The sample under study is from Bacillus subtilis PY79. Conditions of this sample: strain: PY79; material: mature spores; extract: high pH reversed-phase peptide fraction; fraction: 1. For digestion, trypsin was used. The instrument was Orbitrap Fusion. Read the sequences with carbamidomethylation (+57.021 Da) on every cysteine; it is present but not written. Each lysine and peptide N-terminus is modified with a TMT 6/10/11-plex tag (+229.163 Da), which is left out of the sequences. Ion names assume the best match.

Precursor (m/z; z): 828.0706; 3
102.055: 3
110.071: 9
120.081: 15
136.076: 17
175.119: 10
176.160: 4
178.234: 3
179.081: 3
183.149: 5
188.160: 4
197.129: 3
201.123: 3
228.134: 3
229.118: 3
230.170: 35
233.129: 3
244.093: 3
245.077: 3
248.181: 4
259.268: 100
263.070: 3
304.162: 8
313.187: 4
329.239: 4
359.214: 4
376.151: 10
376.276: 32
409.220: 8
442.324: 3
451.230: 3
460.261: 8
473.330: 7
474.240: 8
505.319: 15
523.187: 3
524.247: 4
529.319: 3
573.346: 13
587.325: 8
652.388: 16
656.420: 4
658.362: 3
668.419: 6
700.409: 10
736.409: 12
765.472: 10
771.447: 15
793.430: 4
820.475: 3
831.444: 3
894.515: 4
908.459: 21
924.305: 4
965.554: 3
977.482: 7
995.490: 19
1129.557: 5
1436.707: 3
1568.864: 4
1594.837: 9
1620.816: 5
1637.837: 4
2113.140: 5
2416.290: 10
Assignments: {"y1": 376.276, "y2": 505.319, "y3": 652.388, "y4": 765.472, "y5": 894.515, "y6": 965.554, "b1": 359.214, "b2": 460.261, "b3": 573.346, "b4": 736.409, "b5": 793.430, "b6": 908.459, "b7": 995.490, "b7-H2O": 977.482, "PYD internal": 376.151, "PYDM[Oxidation] internal": 523.187, "imm(E)": 102.055, "imm(F)": 120.081, "imm(Y)": 136.076, "cleaved tag": 230.170}
ID: ETIYGDSPYDM[Oxidation]AELFEK
Confidence in the match: secure
Modifications: oxidation on M11
Theoretical neutral mass: 2481.2027 Da
Matched intensity: 44%
Protein: 1-(5-phosphoribosyl)-5-[(5-phosphoribosylamino)methylideneamino] imidazole-4-carboxamide isomerase (hisA, O35006)
Residues: 28-44
Precursor neutral mass: 2481.190 Da
Residues whose order the peaks leave open: P8-M11